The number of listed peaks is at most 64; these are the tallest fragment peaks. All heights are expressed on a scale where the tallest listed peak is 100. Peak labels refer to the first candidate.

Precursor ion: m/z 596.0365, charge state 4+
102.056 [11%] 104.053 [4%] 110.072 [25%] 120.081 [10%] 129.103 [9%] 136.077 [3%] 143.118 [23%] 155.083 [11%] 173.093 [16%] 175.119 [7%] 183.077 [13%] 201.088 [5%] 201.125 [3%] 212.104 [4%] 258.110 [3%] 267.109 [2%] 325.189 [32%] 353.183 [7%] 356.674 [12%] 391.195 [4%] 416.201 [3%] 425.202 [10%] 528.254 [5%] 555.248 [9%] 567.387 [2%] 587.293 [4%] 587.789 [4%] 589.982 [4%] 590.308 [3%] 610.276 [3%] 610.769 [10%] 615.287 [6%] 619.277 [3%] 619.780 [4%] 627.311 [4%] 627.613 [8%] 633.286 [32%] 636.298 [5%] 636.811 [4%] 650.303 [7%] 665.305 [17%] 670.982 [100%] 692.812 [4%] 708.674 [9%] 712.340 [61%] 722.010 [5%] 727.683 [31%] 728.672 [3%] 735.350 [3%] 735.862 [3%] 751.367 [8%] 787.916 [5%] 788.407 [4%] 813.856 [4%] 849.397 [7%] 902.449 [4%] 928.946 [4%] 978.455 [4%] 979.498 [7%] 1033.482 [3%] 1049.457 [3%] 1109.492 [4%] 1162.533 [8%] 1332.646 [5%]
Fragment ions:
mz,ion
670.982,y17³⁺
712.340,y6
633.286,y16³⁺
727.683,y19³⁺
110.072,H immonium
173.093,a2
183.077,b2-H2O
356.674,y6²⁺
102.056,a1
610.769,y10-NH3²⁺
425.202,y7²⁺
120.081,F immonium
708.674,y18³⁺
555.248,y9²⁺
751.367,y20³⁺
175.119,y1
353.183,b4-H2O
849.397,y7
979.498,b10-H2O
615.287,y5
528.254,y4
201.088,b2
636.811,b12²⁺
391.195,y3
1109.492,y9
692.812,y11²⁺
619.780,y10²⁺+i
104.053,M immonium
978.455,y8
813.856,y14²⁺
258.110,b3
416.201,y7-H2O²⁺
619.277,y10²⁺
610.276,y10-H2O²⁺
267.109,internal-EH
Proposed sequence: EAGIIDRAGNFQMEHPSHSER
Confidence: confident
Modified residues: none | Chemical formula: C99H153N33O34S | Calculated mass: 2380.0978 Da | Precursor error: +8.0 ppm | Explained intensity: 70% | Bonds covered: 16 of 20 | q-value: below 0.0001 | From protein: 2Fe-2S ferredoxin-type iron-sulfur binding domain protein (DEACI_1302, A0A8S0WPD4) | Protein's organism: Acididesulfobacillus acetoxydans | Order taken from the database: D6-R7, A8-N10, S19-E20

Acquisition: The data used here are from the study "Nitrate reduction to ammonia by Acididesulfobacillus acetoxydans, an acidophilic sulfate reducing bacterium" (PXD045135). The sample originates from Acididesulfobacillus acetoxydans. The peptides come from proteins digested with trypsin. MS instrument: Orbitrap Exploris 480 | fragmentation: HCD.